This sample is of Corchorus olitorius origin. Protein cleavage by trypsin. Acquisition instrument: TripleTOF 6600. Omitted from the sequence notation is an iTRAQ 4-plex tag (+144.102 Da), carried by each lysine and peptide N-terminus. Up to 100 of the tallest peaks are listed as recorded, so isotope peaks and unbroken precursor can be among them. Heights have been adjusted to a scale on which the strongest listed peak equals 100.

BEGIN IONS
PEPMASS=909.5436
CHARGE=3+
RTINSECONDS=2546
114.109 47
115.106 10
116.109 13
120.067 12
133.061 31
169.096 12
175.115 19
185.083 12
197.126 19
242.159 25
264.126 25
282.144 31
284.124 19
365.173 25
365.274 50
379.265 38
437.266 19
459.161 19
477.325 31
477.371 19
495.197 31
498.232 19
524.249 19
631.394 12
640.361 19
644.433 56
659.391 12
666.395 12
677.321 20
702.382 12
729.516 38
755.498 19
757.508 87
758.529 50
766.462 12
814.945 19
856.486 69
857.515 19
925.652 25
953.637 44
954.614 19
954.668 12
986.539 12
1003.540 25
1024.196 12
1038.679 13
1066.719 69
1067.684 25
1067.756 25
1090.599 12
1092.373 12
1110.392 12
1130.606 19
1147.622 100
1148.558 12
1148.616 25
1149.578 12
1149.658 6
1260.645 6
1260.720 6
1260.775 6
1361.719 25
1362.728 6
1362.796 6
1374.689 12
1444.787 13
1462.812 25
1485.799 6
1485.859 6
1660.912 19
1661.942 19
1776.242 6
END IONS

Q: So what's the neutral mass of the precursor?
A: Multiplying (m/z − 1.00728) by 3 gives a neutral mass of 2725.609 Da.

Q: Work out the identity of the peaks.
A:
114.109  tag reporter
115.106  tag reporter
116.109  tag reporter
175.115  y1
197.126  int(PV)
379.265  b4^2
477.325  b6^2
631.394  y5
644.433  b3
729.516  a4
757.508  b4
856.486  y7
925.652  a6
953.637  b6
986.539  y8-NH3
1003.540  y8
1066.719  b7
1090.599  y9
1130.606  y10-NH3
1147.622  y10
1148.616  y10 M+1
1260.720  y11
1361.719  y12
1362.728  y12 M+1
1444.787  y13-H2O
1462.812  y13
1660.912  y15
1661.942  y15 M+1

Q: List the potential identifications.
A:
  KLNLPVLPTTTIGSFPQTLELR, confident

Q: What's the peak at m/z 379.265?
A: m/z 379.265 = b4^2; the first 4 residues (KLNL), charge 2+.

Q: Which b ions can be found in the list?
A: b3, b4, b6 and b7.